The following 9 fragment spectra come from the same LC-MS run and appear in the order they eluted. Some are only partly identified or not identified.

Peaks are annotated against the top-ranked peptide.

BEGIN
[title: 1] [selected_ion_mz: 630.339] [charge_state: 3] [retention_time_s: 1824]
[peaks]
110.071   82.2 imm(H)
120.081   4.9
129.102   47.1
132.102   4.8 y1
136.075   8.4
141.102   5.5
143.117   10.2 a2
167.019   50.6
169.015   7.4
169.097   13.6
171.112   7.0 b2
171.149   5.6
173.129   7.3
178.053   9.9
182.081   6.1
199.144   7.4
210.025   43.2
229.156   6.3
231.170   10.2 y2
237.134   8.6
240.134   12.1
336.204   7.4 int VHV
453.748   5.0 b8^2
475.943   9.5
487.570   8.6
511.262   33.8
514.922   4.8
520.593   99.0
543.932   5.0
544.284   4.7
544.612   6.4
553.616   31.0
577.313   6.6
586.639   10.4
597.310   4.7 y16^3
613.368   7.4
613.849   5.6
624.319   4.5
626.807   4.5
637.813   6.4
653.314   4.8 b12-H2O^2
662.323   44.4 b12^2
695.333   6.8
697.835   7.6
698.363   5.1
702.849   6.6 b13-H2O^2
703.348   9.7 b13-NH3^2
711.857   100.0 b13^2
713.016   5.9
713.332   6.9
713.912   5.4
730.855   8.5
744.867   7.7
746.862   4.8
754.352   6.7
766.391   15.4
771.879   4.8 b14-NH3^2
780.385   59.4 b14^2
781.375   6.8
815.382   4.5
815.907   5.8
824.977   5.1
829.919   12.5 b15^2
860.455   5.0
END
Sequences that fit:
1. VAGEKRQHSSQDVHVVL (very likely, 90%)

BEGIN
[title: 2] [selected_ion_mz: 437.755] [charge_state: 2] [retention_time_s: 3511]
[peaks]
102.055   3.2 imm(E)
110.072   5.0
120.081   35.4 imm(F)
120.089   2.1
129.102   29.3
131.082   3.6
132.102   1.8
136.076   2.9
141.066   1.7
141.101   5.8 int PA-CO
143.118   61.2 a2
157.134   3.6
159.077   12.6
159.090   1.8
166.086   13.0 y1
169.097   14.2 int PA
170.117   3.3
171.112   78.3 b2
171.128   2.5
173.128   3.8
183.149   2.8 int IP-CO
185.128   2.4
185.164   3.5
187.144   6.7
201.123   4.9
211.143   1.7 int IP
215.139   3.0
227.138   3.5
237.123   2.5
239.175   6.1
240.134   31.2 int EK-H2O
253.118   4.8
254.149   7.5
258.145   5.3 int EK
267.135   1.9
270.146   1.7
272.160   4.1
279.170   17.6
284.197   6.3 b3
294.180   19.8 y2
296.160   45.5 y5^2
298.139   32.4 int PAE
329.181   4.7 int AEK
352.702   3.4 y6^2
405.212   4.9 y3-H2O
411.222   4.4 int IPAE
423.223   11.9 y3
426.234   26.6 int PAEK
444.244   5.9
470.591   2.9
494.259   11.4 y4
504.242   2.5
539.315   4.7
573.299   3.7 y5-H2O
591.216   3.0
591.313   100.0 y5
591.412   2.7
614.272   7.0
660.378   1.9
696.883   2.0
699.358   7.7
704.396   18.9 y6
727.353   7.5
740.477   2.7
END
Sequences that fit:
1. AVIPAEKF (near certain, 98%)

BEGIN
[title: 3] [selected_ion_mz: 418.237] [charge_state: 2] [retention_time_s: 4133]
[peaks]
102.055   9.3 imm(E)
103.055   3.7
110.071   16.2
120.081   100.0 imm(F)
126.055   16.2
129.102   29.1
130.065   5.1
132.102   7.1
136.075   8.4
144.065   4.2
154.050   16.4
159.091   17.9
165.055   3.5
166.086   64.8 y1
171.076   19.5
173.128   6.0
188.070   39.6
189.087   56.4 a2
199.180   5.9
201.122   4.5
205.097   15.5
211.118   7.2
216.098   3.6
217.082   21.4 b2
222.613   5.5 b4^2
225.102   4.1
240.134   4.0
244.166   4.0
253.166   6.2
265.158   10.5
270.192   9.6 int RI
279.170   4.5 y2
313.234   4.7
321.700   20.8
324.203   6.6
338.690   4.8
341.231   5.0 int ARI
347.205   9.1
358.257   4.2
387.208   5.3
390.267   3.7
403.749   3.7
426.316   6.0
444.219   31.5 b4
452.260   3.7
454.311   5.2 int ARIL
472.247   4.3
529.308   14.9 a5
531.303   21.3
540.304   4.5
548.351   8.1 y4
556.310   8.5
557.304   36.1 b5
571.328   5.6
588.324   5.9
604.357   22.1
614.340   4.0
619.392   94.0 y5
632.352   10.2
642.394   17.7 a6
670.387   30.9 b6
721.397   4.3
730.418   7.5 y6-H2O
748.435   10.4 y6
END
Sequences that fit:
1. SEARILF (very likely, 95%)

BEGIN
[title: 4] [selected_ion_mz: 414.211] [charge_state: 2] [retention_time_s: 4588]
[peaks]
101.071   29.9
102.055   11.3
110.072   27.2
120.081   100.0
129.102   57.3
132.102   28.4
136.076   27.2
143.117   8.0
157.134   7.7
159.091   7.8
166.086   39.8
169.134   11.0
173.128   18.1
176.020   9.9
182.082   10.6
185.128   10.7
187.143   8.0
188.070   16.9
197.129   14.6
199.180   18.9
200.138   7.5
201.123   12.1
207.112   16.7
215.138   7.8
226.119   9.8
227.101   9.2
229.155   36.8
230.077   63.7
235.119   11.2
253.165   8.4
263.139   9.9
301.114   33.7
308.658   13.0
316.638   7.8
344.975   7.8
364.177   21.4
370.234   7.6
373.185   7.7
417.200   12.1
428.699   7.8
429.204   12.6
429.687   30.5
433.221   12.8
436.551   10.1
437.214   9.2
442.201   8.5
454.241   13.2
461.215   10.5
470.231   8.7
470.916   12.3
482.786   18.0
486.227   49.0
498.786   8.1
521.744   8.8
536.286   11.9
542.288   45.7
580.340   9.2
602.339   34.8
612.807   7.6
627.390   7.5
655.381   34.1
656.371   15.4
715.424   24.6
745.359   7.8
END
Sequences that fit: unidentified

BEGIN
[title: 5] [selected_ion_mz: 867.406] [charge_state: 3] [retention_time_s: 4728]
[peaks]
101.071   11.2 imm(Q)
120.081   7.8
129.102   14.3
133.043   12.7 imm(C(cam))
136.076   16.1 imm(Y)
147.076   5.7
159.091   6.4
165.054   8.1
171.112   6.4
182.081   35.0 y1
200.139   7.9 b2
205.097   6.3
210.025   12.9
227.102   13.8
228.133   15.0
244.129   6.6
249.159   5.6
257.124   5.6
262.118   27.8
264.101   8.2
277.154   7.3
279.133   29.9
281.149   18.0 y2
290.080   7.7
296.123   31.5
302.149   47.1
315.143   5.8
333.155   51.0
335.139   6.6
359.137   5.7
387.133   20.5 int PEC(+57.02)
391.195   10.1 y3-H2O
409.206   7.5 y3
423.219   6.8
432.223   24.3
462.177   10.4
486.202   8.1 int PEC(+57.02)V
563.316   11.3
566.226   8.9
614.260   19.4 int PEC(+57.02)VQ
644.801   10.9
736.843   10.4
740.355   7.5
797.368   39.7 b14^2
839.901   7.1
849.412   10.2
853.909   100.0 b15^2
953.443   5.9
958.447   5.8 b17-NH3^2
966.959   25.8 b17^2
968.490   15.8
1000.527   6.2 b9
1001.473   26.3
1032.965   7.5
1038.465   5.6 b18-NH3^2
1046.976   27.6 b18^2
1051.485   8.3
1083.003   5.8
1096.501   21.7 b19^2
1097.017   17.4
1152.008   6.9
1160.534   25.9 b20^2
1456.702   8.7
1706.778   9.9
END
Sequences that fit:
1. KAVQGRC(+57.02)TVEYGEDLPEC(+57.02)VQVY (very likely, 90%)

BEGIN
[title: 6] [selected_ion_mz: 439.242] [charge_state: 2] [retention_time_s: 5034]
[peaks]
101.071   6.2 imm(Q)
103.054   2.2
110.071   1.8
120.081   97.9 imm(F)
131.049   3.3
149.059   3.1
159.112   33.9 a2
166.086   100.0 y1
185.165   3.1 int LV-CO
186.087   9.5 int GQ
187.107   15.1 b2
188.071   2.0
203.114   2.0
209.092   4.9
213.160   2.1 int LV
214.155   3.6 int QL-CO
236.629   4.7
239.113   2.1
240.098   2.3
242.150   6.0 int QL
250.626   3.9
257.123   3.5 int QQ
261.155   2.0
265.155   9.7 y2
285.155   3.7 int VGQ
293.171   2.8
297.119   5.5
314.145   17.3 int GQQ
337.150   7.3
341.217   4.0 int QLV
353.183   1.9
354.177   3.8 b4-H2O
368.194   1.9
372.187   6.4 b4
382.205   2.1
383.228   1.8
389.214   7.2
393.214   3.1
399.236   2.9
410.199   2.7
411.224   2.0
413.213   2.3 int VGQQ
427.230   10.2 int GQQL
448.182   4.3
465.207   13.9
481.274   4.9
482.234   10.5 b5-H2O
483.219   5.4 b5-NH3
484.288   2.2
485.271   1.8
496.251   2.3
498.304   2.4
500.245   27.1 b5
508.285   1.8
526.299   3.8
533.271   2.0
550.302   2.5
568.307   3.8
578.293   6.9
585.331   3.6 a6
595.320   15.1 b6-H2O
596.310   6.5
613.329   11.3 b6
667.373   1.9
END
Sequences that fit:
1. SVGQQLVF (very likely, 90%)

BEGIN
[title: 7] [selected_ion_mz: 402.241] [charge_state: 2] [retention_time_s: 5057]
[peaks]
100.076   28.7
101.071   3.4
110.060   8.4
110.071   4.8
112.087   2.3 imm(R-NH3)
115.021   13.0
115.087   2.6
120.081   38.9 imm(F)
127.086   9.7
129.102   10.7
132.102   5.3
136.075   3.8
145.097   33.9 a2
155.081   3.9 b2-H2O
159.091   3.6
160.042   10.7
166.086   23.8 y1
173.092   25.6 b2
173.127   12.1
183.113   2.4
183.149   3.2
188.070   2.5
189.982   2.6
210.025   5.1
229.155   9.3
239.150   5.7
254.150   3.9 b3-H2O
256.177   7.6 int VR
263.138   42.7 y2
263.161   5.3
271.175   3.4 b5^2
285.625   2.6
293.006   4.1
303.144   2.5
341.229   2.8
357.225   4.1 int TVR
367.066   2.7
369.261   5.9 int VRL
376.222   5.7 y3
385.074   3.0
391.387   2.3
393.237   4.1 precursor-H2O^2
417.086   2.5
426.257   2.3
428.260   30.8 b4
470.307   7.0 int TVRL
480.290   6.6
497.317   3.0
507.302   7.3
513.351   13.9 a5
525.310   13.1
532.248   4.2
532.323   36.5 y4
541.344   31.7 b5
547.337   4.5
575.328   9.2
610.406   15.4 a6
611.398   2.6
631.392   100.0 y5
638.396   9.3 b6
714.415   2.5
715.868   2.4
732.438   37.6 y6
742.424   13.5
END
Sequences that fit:
1. ATVRLPF (very likely, 95%)

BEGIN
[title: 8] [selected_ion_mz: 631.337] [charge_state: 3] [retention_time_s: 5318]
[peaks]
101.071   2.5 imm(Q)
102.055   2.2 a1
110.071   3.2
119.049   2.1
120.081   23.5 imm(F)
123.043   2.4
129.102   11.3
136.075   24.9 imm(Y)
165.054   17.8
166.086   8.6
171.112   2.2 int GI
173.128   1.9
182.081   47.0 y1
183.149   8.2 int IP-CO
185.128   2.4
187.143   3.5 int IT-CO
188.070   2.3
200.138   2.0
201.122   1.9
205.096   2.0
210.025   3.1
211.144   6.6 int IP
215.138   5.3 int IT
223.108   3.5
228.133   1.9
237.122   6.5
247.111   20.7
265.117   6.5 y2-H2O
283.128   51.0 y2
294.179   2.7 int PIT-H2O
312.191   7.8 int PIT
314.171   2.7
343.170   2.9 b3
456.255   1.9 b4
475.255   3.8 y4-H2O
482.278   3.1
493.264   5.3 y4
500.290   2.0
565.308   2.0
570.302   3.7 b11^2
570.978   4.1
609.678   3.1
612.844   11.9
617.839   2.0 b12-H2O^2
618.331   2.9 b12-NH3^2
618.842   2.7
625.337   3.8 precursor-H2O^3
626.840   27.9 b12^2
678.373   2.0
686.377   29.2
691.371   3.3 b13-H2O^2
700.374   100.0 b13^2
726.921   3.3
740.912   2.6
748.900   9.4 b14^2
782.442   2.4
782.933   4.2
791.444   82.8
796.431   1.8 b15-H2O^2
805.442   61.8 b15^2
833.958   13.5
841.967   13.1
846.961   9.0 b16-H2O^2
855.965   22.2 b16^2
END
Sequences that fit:
1. EGRIPGTSRQGIFPITY (near certain, 98%)

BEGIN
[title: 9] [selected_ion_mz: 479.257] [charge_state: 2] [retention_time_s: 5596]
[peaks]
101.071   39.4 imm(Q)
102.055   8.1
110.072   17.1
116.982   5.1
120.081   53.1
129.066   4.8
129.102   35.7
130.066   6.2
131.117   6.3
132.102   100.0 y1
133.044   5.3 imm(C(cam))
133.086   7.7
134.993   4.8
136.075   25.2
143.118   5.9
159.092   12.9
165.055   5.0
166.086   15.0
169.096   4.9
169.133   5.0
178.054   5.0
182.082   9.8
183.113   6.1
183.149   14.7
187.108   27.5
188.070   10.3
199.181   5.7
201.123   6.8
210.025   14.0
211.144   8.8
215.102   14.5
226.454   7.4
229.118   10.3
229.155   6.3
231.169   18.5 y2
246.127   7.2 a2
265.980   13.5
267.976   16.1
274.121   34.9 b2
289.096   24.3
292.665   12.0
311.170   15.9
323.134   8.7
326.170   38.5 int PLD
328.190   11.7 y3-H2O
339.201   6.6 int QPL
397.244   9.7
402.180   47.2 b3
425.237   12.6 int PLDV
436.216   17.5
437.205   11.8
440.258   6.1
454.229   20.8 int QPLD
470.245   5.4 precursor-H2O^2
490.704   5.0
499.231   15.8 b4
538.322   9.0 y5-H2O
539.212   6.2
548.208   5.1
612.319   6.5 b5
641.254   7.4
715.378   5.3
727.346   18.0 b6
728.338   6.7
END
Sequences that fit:
1. LC(+57.02)QPLDVL (very likely, 95%)

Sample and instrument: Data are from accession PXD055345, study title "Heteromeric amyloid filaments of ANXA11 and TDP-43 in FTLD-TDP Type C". Sample organism: Homo sapiens. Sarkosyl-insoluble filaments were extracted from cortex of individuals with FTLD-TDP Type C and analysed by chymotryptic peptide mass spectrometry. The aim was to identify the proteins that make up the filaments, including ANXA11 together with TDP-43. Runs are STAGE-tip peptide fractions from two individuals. Sample conditions: material: prefrontal cortex, sarkosyl-insoluble filament extract; clinical group: FTLD-TDP type C; extract: sarkosyl-insoluble, chymotrypsin digest; fraction: 2. Enzymatic digestion was performed using chymotrypsin. Acquisition: HCD on Q Exactive Plus.